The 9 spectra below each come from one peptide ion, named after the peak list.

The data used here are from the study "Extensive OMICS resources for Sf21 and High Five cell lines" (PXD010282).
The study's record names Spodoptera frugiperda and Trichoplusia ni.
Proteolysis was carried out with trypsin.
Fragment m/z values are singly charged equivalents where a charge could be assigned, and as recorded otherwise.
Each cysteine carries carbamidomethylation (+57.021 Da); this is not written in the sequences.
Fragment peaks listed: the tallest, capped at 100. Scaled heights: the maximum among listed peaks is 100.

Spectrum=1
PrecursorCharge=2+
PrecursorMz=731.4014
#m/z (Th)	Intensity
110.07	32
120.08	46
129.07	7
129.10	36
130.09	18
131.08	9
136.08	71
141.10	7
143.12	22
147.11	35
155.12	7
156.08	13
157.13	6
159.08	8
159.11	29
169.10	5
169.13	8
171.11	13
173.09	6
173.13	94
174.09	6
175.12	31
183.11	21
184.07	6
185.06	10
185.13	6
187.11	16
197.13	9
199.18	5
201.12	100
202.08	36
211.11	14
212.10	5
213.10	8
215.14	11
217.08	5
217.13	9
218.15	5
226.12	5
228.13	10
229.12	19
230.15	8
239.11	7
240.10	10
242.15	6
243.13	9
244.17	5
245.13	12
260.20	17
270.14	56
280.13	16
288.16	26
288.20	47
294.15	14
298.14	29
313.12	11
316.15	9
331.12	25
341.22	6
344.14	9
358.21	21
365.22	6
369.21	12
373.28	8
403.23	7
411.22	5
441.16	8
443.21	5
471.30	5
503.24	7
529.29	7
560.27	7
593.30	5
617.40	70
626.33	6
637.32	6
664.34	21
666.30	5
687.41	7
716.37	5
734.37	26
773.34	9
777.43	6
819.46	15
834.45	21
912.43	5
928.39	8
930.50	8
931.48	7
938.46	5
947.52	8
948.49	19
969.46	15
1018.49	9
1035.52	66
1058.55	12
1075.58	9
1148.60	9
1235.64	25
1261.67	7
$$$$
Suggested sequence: SLSVQQSDPFLLK - 0.99
Fragment matches: immonium F (120.08); y1-H2O (129.10); y1-NH3 (130.09); y1 (147.11); a2 (173.13); b2-H2O (183.11); b2 (201.12); y2 (260.20); b3-H2O (270.14); b3 (288.16); internal QSD-H2O (313.12); internal QSD (331.12); internal PFL (358.21); b4-H2O (369.21); y3 (373.28); internal PFLL (471.30); y5 (617.40); y7 (819.46); y8-NH3 (930.50); y8 (947.52); y9-NH3 (1058.55); y9 (1075.58); y11 (1261.67)

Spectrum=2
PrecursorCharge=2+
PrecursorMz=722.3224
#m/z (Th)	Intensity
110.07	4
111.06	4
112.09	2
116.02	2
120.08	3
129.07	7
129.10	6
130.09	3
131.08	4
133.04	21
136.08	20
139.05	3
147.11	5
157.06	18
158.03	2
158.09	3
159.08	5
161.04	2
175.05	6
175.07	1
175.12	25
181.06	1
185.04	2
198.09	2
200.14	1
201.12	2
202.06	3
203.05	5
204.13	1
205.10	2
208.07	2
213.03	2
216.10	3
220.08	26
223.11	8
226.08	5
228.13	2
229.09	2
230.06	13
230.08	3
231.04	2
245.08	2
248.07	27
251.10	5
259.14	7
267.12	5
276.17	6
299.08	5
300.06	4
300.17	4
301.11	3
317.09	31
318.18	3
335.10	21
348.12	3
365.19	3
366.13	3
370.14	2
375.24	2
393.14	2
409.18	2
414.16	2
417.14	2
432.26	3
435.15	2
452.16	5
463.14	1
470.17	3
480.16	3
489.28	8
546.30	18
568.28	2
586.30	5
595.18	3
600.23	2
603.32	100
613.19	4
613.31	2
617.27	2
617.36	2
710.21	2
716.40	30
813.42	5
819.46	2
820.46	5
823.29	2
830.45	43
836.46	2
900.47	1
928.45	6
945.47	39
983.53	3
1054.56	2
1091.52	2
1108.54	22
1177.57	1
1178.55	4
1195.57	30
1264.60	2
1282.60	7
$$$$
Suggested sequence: CSSYDNLGGGGVTR isolated at M+1 - 0.99
Fragment matches: immonium R-NH3 (112.09); a1 (133.04); immonium Y (136.08); internal SS-H2O (157.06); y1-NH3 (158.09); internal SS (175.07); y1 (175.12); internal NL-CO (200.14); internal VT (201.12); a2 (220.08); internal SY-CO (223.11); internal NL (228.13); internal GGGG (229.09); b2-H2O (230.06); internal DN (230.08); b2 (248.07); internal SY (251.10); y2-NH3 (259.14); y2 (276.17); b3-H2O (317.09); b3 (335.10); internal SYD-H2O (348.12); internal SYD (366.13); y3 (375.24); internal YDN (393.14); y4 (432.26); b4-H2O (480.16); y5 (489.28); y6 (546.30); y7-NH3 (586.30); b5-H2O (595.18); y7 (603.32); b5 (613.19); b6-NH3 (710.21); y8 (716.40); y9-NH3 (813.42); b7-NH3 (823.29); y9 (830.45); y10-NH3 (928.45); y10 (945.47); y11-NH3 (1091.52); y11 (1108.54); y12-H2O (1177.57); y12-NH3 (1178.55); y12 (1195.57); y13-H2O (1264.60); y13 (1282.60)

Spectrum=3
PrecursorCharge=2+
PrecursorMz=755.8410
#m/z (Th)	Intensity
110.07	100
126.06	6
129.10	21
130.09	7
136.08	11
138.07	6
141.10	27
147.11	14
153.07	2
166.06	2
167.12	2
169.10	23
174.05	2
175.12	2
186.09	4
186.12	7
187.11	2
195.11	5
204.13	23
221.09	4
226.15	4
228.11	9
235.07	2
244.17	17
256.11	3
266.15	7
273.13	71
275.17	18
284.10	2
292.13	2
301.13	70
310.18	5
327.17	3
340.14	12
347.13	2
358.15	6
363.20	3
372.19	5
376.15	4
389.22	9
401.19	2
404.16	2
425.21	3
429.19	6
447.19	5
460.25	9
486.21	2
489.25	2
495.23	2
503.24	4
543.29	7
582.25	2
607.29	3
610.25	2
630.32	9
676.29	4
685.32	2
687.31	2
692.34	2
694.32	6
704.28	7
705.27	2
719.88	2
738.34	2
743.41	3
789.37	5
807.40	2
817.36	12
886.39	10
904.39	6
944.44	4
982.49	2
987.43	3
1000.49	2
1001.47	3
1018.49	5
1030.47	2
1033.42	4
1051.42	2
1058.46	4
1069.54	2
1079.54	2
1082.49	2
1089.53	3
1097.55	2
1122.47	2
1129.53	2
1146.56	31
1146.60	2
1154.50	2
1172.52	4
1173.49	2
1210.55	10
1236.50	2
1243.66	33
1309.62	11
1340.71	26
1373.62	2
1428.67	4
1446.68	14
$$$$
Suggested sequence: HYGAGW[Dioxidation]LSM[Oxidation]ANAGK - 0.90
Fragment matches: immonium H (110.07); y1-H2O (129.10); y1-NH3 (130.09); immonium Y (136.08); y1 (147.11); internal AN (186.09); y2-H2O (186.12); y2-NH3 (187.11); y2 (204.13); internal YG (221.09); internal SM[Oxidation] (235.07); a2 (273.13); y3 (275.17); internal YGA (292.13); b2 (301.13); b3-H2O (340.14); internal AGW[Dioxidation] (347.13); b3 (358.15); y4-NH3 (372.19); y4 (389.22); a4 (401.19); internal GAGW[Dioxidation] (404.16); b4 (429.19); y5 (460.25); b5 (486.21); y6-CH4SO (543.29); y6 (607.29); b11-NH3++ (610.25); y7-CH4SO (630.32); a6 (676.29); y13++ (687.31); y7 (694.32); b6 (704.28); y8-CH4SO (743.41); a7 (789.37); y8 (807.40); b7 (817.36); b8-H2O (886.39); b8 (904.39); b9-CH4SO (987.43); y10-CH4SO (1018.49); b9-H2O (1033.42); b10-CH4SO (1058.46); y10 (1082.49); y11-CH4SO (1089.53); b10 (1122.47); b11-CH4SO (1172.52); y12 (1210.55); b11 (1236.50); y13-CH4SO (1309.62); y13 (1373.62)

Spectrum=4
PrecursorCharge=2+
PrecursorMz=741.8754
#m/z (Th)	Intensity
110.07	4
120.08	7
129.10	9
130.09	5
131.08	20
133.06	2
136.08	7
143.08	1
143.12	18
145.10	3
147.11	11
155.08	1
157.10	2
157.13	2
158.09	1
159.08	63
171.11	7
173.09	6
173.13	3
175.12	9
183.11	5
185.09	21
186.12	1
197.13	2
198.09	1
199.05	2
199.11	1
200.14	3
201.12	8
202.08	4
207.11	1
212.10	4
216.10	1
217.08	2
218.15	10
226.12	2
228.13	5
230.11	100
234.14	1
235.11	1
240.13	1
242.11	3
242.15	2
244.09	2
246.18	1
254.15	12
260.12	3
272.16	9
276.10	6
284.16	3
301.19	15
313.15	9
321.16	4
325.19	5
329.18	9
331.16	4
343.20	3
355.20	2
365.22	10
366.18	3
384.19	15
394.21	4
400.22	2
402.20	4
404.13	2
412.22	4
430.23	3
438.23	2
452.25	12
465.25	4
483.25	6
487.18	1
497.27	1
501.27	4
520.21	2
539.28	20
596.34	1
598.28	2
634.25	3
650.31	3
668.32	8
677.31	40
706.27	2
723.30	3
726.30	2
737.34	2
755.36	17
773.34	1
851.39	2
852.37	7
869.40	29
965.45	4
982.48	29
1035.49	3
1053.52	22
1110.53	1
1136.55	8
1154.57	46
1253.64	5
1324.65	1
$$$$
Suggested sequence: SAAVTALNSESSFAK - 0.99
Fragment matches: immonium F (120.08); y1-H2O (129.10); y1-NH3 (130.09); a2 (131.08); internal AA (143.08); internal AV-CO (143.12); internal TA-CO (145.10); y1 (147.11); internal TA-H2O (155.08); b2 (159.08); internal AV (171.11); internal TA (173.09); y2-H2O (200.14); y2-NH3 (201.12); internal NS (202.08); internal SF-CO (207.11); b3-H2O (212.10); internal SE (217.08); y2 (218.15); internal LN (228.13); b3 (230.11); internal SF (235.11); internal AAV (242.15); internal AVT-H2O (254.15); internal AVT (272.16); a4 (301.19); b4 (329.18); internal AAVT (343.20); y3 (365.22); internal TALN (400.22); b5-H2O (412.22); b5 (430.23); y4 (452.25); b6-H2O (483.25); b6 (501.27); y5 (539.28); b7-H2O (596.34); y6 (668.32); y7-H2O (737.34); y7 (755.36); y8-H2O (851.39); y8-NH3 (852.37); y8 (869.40); y9-NH3 (965.45); y9 (982.48); y10 (1053.52); y11-H2O (1136.55); y11 (1154.57); y12 (1253.64)

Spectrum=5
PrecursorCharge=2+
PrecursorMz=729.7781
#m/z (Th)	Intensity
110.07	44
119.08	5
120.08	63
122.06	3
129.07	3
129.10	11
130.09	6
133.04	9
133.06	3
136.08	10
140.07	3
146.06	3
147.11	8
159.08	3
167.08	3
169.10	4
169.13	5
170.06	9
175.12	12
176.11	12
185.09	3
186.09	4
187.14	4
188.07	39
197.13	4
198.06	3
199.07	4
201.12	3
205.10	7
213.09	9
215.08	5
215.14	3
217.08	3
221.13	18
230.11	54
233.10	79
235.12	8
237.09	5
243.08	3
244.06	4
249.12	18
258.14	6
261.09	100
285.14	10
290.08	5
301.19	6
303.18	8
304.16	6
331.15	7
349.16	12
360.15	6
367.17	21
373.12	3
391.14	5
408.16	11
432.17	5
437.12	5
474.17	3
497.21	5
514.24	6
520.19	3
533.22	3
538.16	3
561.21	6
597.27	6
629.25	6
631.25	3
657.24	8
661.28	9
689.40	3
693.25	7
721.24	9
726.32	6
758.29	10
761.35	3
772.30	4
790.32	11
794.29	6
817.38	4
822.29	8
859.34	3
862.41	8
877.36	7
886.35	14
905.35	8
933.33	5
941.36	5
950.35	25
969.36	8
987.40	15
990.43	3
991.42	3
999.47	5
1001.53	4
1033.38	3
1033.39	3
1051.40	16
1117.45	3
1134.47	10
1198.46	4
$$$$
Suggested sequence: MEFTCEM[Oxidation]FHPN - 0.99
Fragment matches: immonium H (110.07); immonium F (120.08); immonium C(cam) (133.04); y1 (133.06); y2-NH3 (213.09); internal FT-CO (221.13); y2 (230.11); a2 (233.10); internal HP (235.12); b2-H2O (243.08); internal FT (249.12); b2 (261.09); internal FH (285.14); internal CE (290.08); y3-H2O (349.16); y3 (367.17); b3 (408.16); internal M[Oxidation]FH (432.17); internal CEM[Oxidation] (437.12); y4-NH3 (497.21); y4 (514.24); internal TCEM[Oxidation] (538.16); internal EM[Oxidation]FH (561.21); y5 (661.28); y6-CH4SO (726.32); y6-H2O (772.30); y6 (790.32); y7-CH4SO (886.35); y7-NH3 (933.33); y7 (950.35); y8-CH4SO (987.40); y8-H2O (1033.38); y8 (1051.40); y9-CH4SO (1134.47); y9 (1198.46)

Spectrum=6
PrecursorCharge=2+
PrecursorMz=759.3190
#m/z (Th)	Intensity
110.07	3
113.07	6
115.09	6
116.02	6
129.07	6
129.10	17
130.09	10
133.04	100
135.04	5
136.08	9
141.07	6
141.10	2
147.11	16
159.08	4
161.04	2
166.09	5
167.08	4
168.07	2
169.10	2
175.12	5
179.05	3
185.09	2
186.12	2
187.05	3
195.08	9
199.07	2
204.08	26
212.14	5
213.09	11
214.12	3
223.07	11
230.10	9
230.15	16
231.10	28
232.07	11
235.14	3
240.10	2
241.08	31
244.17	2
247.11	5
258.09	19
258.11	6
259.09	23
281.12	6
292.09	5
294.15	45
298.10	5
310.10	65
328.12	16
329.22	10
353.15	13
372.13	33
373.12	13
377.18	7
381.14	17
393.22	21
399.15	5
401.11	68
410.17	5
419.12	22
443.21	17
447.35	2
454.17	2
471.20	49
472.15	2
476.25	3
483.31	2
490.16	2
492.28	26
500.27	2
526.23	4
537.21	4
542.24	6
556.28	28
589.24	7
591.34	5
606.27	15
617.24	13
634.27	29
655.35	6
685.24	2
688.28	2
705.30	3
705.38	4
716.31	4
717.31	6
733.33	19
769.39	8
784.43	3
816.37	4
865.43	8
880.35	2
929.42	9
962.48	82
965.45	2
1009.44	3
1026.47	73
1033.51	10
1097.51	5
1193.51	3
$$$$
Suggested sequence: EECAPCNVYVM[Oxidation]K isolated at M+2 - 0.99
Fragment matches: y1-H2O (129.10); y1-NH3 (130.09); immonium C(cam) (133.04); immonium Y (136.08); y1 (147.11); y2-CH4SO (230.15); a2 (231.10); b2-H2O (241.08); b2 (259.09); y2 (294.15); y3-CH4SO (329.22); internal PCN (372.13); internal NVY (377.18); y3 (393.22); b3-H2O (401.11); internal YVM[Oxidation] (410.17); b3 (419.12); internal PCNV (471.20); b4-H2O (472.15); internal NVYV (476.25); b4 (490.16); y4-CH4SO (492.28); internal CNVY (537.21); y4 (556.28); internal PCNVY (634.27); y5 (655.35); internal PCNVYV (733.33); y6 (769.39); y7 (929.42); y8-CH4SO (962.48); y8 (1026.47); y9-CH4SO (1033.51); y9 (1097.51)

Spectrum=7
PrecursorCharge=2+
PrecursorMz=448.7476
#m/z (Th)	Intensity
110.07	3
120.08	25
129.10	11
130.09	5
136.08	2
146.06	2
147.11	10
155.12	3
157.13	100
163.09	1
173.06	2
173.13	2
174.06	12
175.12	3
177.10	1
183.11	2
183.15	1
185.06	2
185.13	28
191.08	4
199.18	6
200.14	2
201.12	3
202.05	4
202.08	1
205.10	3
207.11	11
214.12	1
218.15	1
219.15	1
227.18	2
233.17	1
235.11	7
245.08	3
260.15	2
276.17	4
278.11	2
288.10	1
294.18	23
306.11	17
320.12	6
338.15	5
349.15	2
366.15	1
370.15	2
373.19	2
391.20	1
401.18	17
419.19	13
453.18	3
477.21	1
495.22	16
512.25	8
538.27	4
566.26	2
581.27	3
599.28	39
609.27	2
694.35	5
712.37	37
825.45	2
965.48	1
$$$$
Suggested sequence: ALLSW[Dioxidation]FK - 0.90
Fragment matches: immonium F (120.08); y1-H2O (129.10); y1-NH3 (130.09); y1 (147.11); a2 (157.13); internal LS-CO (173.13); internal LS-H2O (183.11); b2 (185.13); internal LL-CO (199.18); internal LS (201.12); internal LL (227.18); y2-H2O (276.17); internal SW[Dioxidation]-CO (278.11); internal SW[Dioxidation]-H2O (288.10); y2 (294.18); internal SW[Dioxidation] (306.11); internal W[Dioxidation]F-CO (338.15); internal W[Dioxidation]F (366.15); internal LSW[Dioxidation]-H2O (401.18); internal LSW[Dioxidation] (419.19); internal SW[Dioxidation]F (453.18); y3-NH3 (495.22); y3 (512.25); internal LSW[Dioxidation]F (566.26); y4-H2O (581.27); y4 (599.28); y5-H2O (694.35); y5 (712.37); y6 (825.45)

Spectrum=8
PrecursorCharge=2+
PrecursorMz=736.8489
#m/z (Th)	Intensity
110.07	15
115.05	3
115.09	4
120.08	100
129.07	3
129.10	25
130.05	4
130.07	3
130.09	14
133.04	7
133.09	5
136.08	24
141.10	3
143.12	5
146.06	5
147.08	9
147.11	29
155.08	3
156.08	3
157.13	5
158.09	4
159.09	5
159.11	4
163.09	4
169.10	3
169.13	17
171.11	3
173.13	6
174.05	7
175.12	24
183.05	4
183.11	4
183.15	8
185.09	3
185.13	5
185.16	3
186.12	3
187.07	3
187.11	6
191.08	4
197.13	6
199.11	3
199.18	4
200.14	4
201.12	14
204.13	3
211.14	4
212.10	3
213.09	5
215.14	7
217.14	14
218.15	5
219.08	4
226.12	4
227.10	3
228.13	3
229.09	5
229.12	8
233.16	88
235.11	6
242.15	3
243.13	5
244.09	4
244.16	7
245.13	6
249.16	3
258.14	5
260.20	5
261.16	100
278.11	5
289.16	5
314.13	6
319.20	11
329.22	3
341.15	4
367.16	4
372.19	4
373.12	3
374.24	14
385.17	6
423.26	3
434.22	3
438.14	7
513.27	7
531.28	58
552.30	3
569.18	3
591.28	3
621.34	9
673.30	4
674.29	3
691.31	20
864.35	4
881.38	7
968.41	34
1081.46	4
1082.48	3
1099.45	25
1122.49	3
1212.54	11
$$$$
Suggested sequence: LFLMSW[Trp->Kynurenin]CPDTAK - 0.90
Fragment matches: immonium F (120.08); y1-H2O (129.10); y1-NH3 (130.09); immonium C(cam) (133.04); y1 (147.11); immonium W (159.09); internal PD-CO (185.09); y2-H2O (200.14); y2-NH3 (201.12); internal PD (213.09); internal LM-CO (217.14); y2 (218.15); internal MS (219.08); a2 (233.16); internal LM (245.13); b2 (261.16); internal SW[Trp->Kynurenin] (278.11); y3 (319.20); internal CPD (373.12); b3 (374.24); internal PDTA (385.17); y4 (434.22); internal SW[Trp->Kynurenin]C (438.14); y5-H2O (513.27); y5 (531.28); y6-H2O (673.30); y6-NH3 (674.29); y6 (691.31); y7-NH3 (864.35); y7 (881.38); y8 (968.41); y9 (1099.45); y10 (1212.54)

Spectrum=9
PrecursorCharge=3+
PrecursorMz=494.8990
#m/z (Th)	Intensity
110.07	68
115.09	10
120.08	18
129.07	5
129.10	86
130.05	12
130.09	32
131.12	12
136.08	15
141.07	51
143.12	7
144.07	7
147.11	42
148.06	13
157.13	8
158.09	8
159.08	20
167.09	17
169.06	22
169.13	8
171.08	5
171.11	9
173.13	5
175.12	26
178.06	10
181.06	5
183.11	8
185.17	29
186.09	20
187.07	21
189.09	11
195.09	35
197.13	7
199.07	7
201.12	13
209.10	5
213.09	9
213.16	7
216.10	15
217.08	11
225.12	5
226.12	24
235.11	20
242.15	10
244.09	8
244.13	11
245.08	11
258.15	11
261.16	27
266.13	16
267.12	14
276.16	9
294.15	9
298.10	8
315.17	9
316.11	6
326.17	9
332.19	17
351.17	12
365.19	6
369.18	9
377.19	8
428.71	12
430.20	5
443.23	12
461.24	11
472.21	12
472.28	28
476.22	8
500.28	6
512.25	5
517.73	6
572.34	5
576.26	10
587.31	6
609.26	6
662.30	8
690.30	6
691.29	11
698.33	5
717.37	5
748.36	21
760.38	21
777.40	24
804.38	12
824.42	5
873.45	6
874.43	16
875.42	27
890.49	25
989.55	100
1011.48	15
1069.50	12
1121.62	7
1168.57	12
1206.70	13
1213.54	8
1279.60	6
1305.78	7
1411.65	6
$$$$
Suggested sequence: [Formyl]-ASEVGHAINDEANK - 0.85; alternatively AS[Formyl]EVGHAINDEANK - 0.05
Same sequence; the site is what is uncertain.
Fragment matches (first sequence): immonium H (110.07); y1-H2O (129.10); y1-NH3 (130.09); y1 (147.11); a2 (159.08); b2-H2O (169.06); b2 (187.07); y2-NH3 (244.13); y2 (261.16); internal GHA (266.13); internal VGH (294.15); b3-H2O (298.10); y3-NH3 (315.17); b3 (316.11); y3 (332.19); internal VGHA (365.19); y8-H2O++ (428.71); y4 (461.24); y5 (576.26); b6 (609.26); y6 (690.30); y8 (874.43); y9 (1011.48); y12-NH3 (1279.60)